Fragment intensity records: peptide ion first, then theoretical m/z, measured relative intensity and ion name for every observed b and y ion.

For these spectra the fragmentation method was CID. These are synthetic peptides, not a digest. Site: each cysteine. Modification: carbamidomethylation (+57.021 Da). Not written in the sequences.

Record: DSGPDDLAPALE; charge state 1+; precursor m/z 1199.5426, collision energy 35
357.140:1 [b4+]
429.234:23 [y4+]
472.167:4 [b5+]
500.271:14 [y5+]
587.194:2 [b6+]
613.356:2 [y6+]
700.278:5 [b7+]
728.383:1 [y7+]
771.316:100 [b8+]
843.409:1 [y8+]
868.368:5 [b9+]
939.405:16 [b10+]
940.462:5 [y9+]
997.484:12 [y10+]
1052.490:77 [b11+]
1084.516:3 [y11+]

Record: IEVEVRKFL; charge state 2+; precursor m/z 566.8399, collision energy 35
243.134:33 [b2+]
279.170:9 [y2+]
282.187:1 [y4++]
331.721:3 [y5++]
342.202:5 [b3+]
396.242:3 [y6++]
407.265:4 [y3+]
427.758:2 [b7++]
445.777:100 [y7++]
471.245:4 [b4+]
501.293:67 [b8++]
510.298:65 [y8++]
563.366:1 [y4+]
570.313:1 [b5+]
662.435:24 [y5+]
726.414:6 [b6+]
791.477:32 [y6+]
854.509:18 [b7+]
890.546:52 [y7+]
1001.578:1 [b8+]
1019.588:6 [y8+]

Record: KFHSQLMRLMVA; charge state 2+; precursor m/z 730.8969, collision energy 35
276.171:2 [b2+]
320.164:1 [y3+]
371.206:1 [b6++]
413.230:2 [b3+]
417.240:1 [y7++]
433.248:1 [y4+]
481.270:1 [y8++]
500.262:1 [b4+]
514.777:3 [b8++]
571.319:5 [b9++]
589.349:4 [y5+]
593.315:15 [y10++]
628.320:6 [b5+]
636.839:31 [b10++]
666.849:5 [y11++]
686.373:100 [b11++]
720.390:3 [y6+]
741.404:1 [b6+]
833.474:4 [y7+]
872.445:3 [b7+]
961.532:3 [y8+]
1028.546:2 [b8+]
1048.564:10 [y9+]
1141.630:1 [b9+]
1185.623:4 [y10+]
1272.670:2 [b10+]
1332.692:5 [y11+]
1371.739:1 [b11+]

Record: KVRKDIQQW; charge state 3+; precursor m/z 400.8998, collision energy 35
192.640:1 [b3++]
205.097:18 [y1+]
228.171:1 [b2+]
256.687:1 [b4++]
314.200:4 [b5++]
333.156:3 [y2+]
370.742:3 [b6++]
409.214:1 [y6++]
434.772:16 [b7++]
461.214:1 [y3+]
487.264:1 [y7++]
498.801:100 [b8++]
512.367:1 [b4+]
536.799:4 [y8++]
574.298:1 [y4+]
627.394:1 [b5+]
689.325:1 [y5+]
740.478:1 [b6+]
868.536:1 [b7+]

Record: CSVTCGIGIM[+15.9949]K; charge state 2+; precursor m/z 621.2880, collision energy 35
248.070:9 [b2+]
289.173:1 [y5++]
294.148:17 [y2+]
347.138:24 [b3+]
407.232:16 [y3+]
448.186:14 [b4+]
448.222:14 [y8++]
464.254:100 [y4+]
497.757:11 [y9++]
541.273:3 [y10++]
577.338:11 [y5+]
608.217:8 [b5+]
634.359:37 [y6+]
665.238:3 [b6+]
778.322:28 [b7+]
794.390:50 [y7+]
835.344:6 [b8+]
895.438:90 [y8+]
948.428:16 [b9+]
994.506:34 [y9+]
1081.538:1 [y10+]
1095.463:17 [b10+]

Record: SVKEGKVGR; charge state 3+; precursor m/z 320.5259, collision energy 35
158.105:2 [b3++]
166.108:4 [y3++]
175.119:12 [y1+]
187.108:16 [b2+]
222.626:1 [b4++]
230.156:1 [y4++]
232.140:15 [y2+]
251.137:2 [b5++]
258.666:100 [y5++]
315.184:47 [b6++]
315.203:47 [b3+]
331.209:40 [y3+]
364.719:6 [b7++]
387.235:94 [y7++]
393.229:5 [b8++]
436.769:5 [y8++]
444.245:36 [b4+]
459.304:1 [y4+]
501.267:1 [b5+]
516.325:2 [y5+]
629.362:2 [b6+]
645.368:2 [y6+]

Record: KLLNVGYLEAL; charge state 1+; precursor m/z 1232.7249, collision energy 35
355.270:5 [b3+]
445.266:6 [y4+]
469.313:17 [b4+]
568.382:68 [b5+]
608.329:16 [y5+]
625.403:18 [b6+]
665.350:5 [y6+]
764.419:14 [y7+]
788.466:70 [b7+]
878.462:10 [y8+]
901.551:99 [b8+]
991.546:8 [y9+]
1030.593:100 [b9+]
1101.630:92 [b10+]
1104.630:13 [y10+]

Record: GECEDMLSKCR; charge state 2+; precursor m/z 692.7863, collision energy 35
187.071:1 [b2+]
332.184:1 [y5++]
335.150:16 [y2+]
347.102:7 [b3+]
397.704:2 [y6++]
455.218:3 [y7++]
463.245:17 [y3+]
476.145:4 [b4+]
550.277:61 [y4+]
591.172:22 [b5+]
599.754:100 [y9++]
605.730:1 [b10++]
663.361:34 [y5+]
664.276:16 [y10++]
722.212:7 [b6+]
794.401:49 [y6+]
835.296:10 [b7+]
909.428:33 [y7+]
922.328:6 [b8+]
1038.471:20 [y8+]
1050.423:2 [b9+]
1198.501:9 [y9+]
1210.454:4 [b10+]

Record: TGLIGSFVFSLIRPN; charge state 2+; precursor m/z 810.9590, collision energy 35
230.114:2 [y2+]
272.160:3 [b3+]
385.245:4 [b4+]
386.215:24 [y3+]
442.266:3 [b5+]
473.279:3 [y8++]
499.299:13 [y4+]
529.298:4 [b6+]
590.330:8 [y10++]
612.383:15 [y5+]
675.382:100 [y12++]
676.366:35 [b7+]
696.406:50 [b13++]
699.415:21 [y6+]
744.932:43 [b14++]
760.435:3 [y14++]
775.435:30 [b8+]
846.483:22 [y7+]
922.503:8 [b9+]
945.552:14 [y8+]
1009.535:6 [b10+]
1092.620:10 [y9+]
1122.619:7 [b11+]
1179.652:8 [y10+]
1235.703:23 [b12+]
1236.674:25 [y11+]
1349.758:2 [y12+]
1391.805:36 [b13+]

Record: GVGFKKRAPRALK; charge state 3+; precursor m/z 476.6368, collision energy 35
147.113:1 [y1+]
157.097:4 [b2+]
166.121:1 [y3++]
214.119:2 [b3+]
244.171:1 [y4++]
260.197:1 [y2+]
292.698:1 [y5++]
309.192:1 [b6++]
328.216:1 [y6++]
331.234:1 [y3+]
361.187:1 [b4+]
387.243:3 [b7++]
406.267:6 [y7++]
422.761:7 [b8++]
487.335:1 [y4+]
489.282:1 [b5+]
534.362:15 [y9++]
549.338:2 [b10++]
584.388:2 [y5+]
607.896:6 [y10++]
617.377:1 [b6+]
636.407:100 [y11++]
641.399:11 [b12++]
655.425:2 [y6+]
685.941:1 [y12++]
773.478:1 [b7+]
811.526:1 [y7+]
844.515:1 [b8+]
939.621:1 [y8+]

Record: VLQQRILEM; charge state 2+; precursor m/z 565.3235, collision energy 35
213.160:15 [b2+]
279.101:20 [y2+]
313.193:3 [b5++]
331.189:1 [y5++]
341.218:8 [b3+]
369.735:4 [b6++]
392.185:12 [y3+]
395.218:1 [y6++]
426.277:13 [b7++]
459.247:41 [y7++]
469.277:7 [b4+]
490.798:95 [b8++]
505.269:9 [y4+]
515.789:9 [y8++]
625.378:13 [b5+]
661.370:10 [y5+]
738.462:35 [b6+]
789.429:19 [y6+]
851.546:100 [b7+]
917.487:23 [y7+]
980.589:29 [b8+]
1030.571:1 [y8+]

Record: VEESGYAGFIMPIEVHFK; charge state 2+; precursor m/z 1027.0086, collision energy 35
294.181:1 [y2+]
358.161:3 [b3+]
431.240:7 [y3+]
445.193:2 [b4+]
502.214:6 [b5+]
530.309:9 [y4+]
557.310:3 [y9++]
659.351:12 [y5+]
659.355:12 [y11++]
665.278:4 [b6+]
736.315:7 [b7+]
772.435:5 [y6+]
776.405:3 [y13++]
793.336:6 [b8+]
804.916:5 [y14++]
848.432:9 [y15++]
869.488:100 [y7+]
880.422:6 [b16++]
912.953:14 [y16++]
940.405:15 [b9+]
953.956:4 [b17++]
977.474:6 [y17++]
1000.528:96 [y8+]
1053.489:17 [b10+]
1113.613:55 [y9+]
1184.529:21 [b11+]
1260.681:23 [y10+]
1281.582:1 [b12+]
1317.702:71 [y11+]
1388.740:39 [y12+]
1394.666:3 [b13+]
1523.709:4 [b14+]
1551.803:8 [y13+]
1608.824:7 [y14+]
1622.777:4 [b15+]
1695.856:2 [y15+]
1759.836:4 [b16+]
1824.899:1 [y16+]
1906.904:1 [b17+]

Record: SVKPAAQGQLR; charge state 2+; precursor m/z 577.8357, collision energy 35
175.119:2 [y1+]
187.108:4 [b2+]
288.203:1 [y2+]
315.203:2 [b3+]
336.693:1 [y6++]
341.698:1 [b7++]
370.208:1 [b8++]
372.212:4 [y7++]
412.255:3 [b4+]
420.738:9 [y8++]
434.238:1 [b9++]
473.283:4 [y4+]
483.293:1 [b5+]
484.785:40 [y9++]
534.320:5 [y10++]
601.342:4 [y5+]
672.379:5 [y6+]
682.388:3 [b7+]
739.410:1 [b8+]
743.416:6 [y7+]
840.469:100 [y8+]
867.468:1 [b9+]
968.564:3 [y9+]
980.552:2 [b10+]